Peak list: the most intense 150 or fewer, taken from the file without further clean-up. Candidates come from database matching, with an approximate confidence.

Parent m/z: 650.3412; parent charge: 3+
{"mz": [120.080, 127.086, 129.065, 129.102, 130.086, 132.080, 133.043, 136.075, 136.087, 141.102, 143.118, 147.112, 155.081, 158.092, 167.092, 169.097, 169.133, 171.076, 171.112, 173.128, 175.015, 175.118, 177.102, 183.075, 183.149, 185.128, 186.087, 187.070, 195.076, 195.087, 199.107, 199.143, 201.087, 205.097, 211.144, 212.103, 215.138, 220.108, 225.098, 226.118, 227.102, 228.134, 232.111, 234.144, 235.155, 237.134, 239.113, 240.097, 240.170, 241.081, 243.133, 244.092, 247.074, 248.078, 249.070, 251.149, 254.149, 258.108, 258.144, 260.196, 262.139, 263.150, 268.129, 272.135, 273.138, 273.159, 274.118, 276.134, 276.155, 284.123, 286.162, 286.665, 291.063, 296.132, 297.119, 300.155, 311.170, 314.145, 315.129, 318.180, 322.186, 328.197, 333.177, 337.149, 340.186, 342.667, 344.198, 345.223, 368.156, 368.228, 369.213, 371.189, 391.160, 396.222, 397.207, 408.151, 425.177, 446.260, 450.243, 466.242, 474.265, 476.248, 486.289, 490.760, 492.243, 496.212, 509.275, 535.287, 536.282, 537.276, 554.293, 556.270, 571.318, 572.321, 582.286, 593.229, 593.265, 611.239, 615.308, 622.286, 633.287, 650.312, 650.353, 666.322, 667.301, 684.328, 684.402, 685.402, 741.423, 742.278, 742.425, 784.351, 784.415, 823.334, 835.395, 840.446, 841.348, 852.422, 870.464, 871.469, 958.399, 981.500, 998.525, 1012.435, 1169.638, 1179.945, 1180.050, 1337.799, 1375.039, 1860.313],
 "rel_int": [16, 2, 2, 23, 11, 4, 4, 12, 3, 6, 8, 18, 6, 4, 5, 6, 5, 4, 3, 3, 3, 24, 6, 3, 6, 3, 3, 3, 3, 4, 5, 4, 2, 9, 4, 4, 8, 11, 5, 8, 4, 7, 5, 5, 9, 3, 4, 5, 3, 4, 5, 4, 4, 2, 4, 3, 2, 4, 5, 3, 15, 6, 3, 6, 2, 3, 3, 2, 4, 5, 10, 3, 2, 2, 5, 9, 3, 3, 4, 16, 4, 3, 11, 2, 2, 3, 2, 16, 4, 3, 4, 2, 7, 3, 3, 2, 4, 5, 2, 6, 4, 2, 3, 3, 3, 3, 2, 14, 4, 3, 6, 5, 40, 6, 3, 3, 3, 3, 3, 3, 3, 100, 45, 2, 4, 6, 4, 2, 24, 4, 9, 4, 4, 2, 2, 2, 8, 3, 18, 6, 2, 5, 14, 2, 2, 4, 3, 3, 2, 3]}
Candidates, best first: {"LEQGQAGPAVQEGLPEGLR": "99%"}
PTMs: none | Calculated mass: 1948.0014 Da | Error: +0.2 ppm | Intensity explained: 30% | Source protein: Ras-related protein Rab-44 (RAB44, Q7Z6P3) | Species: Homo sapiens | Precursor neutral mass: 1948.002 Da | Order taken from the database: L1-E2, G4-Q5, A6-G7, P8-A9, G17-L18
Peak labels: 175.118: y1; 345.223: y3; 474.265: y4; 571.318: y5; 286.162: y5^2; 684.402: y6; 741.423: y7; 870.464: y8; 998.525: y9; 243.133: b2; 371.189: b3; 556.270: b5; 684.328: b7; 852.422: b9; 158.092: y1-NH3; 328.197: y3-NH3; 554.293: y5-NH3; 981.500: y9-NH3; 490.760: y9-H2O^2; 666.322: b7-H2O; 667.301: b7-NH3; 835.395: b9-NH3; 215.138: a2; 226.118: internal AGP; 284.123: internal PEG; 297.119: internal EQG-H2O; 300.155: internal EGL; 314.145: internal QGQ; 315.129: internal EQG; 340.186: internal LPE; 396.222: internal PAVQ; 397.207: internal EGLP; 582.286: internal PAVQEG; 286.665: y5^2+i; 572.321: y5+i; 685.402: y6+i; 742.425: y7+i; 871.469: y8+i

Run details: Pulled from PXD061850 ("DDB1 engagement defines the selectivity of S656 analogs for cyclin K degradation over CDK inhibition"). The specimen is from Homo sapiens. Sample details: strain: OCI-AML5; material: cells. The digestion used trypsin. Mass spectrometer Q Exactive HF, fragmentation HCD.